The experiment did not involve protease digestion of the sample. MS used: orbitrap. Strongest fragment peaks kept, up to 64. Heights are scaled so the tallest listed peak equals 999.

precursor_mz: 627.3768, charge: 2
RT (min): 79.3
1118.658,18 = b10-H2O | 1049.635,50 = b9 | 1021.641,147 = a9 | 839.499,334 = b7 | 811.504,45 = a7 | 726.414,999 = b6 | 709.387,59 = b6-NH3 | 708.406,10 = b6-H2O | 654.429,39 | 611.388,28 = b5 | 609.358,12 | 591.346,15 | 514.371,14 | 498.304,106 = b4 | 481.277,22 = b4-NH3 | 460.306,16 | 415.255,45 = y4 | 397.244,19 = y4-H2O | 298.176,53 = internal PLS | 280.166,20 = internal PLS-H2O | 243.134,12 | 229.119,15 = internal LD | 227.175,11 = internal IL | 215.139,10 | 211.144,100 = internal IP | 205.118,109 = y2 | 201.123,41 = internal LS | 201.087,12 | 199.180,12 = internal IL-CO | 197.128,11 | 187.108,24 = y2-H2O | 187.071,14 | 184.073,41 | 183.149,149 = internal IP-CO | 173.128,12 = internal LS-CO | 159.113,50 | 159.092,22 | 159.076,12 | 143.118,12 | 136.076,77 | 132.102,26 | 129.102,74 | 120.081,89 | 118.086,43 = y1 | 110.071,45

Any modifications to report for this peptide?
No reportable modification.

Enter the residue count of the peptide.
A total of 11 residues.

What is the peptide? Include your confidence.
RILDIDIPLSV
ID confidence: very strong, 99%
Competing matches: none

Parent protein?
Transcription factor CP2-like protein 1 (TFCP2L1, Q9NZI6), residues 128 to 138.

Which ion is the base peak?
Assignment for m/z 726.414: b6, i.e. the first 6 residues (RILDID), charge 1+.

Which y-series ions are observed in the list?
y1, y2 and y4.

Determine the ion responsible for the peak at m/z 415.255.
m/z 415.255, ion y4, the last 4 residues (PLSV), charge 1+.